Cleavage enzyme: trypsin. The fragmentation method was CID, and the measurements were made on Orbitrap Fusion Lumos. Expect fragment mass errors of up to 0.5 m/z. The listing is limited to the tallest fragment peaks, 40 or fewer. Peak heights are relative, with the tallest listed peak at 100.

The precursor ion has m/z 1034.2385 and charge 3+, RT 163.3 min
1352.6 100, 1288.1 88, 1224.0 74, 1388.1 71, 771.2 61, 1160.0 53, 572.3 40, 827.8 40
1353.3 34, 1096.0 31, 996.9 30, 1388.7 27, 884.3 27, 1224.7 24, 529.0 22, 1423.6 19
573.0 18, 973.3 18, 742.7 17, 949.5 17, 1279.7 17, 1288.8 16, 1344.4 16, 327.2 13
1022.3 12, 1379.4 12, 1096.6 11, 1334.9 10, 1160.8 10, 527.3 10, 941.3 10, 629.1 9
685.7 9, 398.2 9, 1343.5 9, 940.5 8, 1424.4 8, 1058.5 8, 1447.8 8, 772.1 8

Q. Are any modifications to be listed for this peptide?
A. Yes, as follows: acetylation on the N-terminus and a TMT 6/10/11-plex tag on K26.

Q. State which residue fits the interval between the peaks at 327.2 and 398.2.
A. Difference 71.0, in line with alanine (A) (residue mass 71.0).

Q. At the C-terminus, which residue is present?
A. It is lysine (K).

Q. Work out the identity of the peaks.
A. y7++ (529.0), y8++ +S (572.3), y9++ +L (629.1), y10++ +L (685.7), y11++ +N (742.7), y12++ +G (771.2), y13++ +L (827.8), y14++ +L (884.3), y15++ +L (940.5), y16++ +Y (1022.3), y17++ +F (1096.0), y18++ +Q (1160.0), y19++ +Q (1224.0), y20++ +Q (1288.1), y21++ +E (1352.6), y22++ +A (1388.1), y23++ +A (1423.6), y23+++ (949.5), y24+++ +A (973.3), y25+++ +A (996.9), b4+ (327.2), b5+ +A (398.2), b6+ +E (527.3), b10+ (1058.5), b12+ +YL (1334.9), b13+ +L (1447.8)

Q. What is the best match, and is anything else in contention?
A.
  (+42.01)-AAAAAEQQQFYLLLGNLLSPDNVVRK(+229.16): 99%

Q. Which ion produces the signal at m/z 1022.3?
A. The annotation at m/z 1022.3 is y16++, which stands for the last 16 residues (YLLLGNLLSPDNVVRK), charge 2+.

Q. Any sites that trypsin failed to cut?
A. Missed sites: 1, after R25.

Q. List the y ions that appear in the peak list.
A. y7, y8, y9, y10, y11, y12, y13, y14, y15, y16, y17, y18, y19, y20, y21, y22, y23, y24 and y25.

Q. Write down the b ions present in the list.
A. b4, b5, b6, b10, b12 and b13.